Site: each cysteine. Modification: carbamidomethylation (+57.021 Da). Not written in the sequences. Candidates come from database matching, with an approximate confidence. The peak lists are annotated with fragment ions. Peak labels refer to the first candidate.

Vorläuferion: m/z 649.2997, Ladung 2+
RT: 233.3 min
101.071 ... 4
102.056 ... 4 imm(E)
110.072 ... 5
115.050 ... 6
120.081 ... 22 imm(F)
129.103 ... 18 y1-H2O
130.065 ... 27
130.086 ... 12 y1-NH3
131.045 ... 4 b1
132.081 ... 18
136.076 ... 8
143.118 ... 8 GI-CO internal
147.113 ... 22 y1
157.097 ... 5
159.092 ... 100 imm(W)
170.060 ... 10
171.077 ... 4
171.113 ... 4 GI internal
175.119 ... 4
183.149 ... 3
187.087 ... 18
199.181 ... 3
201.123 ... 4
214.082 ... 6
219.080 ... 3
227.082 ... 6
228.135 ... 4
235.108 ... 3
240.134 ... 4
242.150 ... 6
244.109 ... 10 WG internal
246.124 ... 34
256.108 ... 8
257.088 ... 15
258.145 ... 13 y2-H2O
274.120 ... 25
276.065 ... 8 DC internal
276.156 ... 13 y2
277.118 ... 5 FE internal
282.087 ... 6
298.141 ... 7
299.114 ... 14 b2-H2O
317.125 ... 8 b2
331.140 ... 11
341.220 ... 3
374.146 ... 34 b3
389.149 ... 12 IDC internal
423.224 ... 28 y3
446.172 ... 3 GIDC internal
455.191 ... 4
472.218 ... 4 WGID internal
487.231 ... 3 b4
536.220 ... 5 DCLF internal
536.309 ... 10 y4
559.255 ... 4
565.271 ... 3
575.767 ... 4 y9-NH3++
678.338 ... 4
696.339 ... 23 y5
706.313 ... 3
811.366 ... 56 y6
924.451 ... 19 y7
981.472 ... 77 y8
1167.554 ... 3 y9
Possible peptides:
  (+43.01)-SWGIDCLFEK | secure, 99%
Chemical formula: C58H84N14O18S | Intensity explained: 66% | Bonds covered: 9 of 9 | Protein's organism: Homo sapiens

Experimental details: The biological material was derived from Homo sapiens. The sample: material: cell line; strain: SNU119. The protease used was trypsin. Tandem mass spectra were obtained by HCD.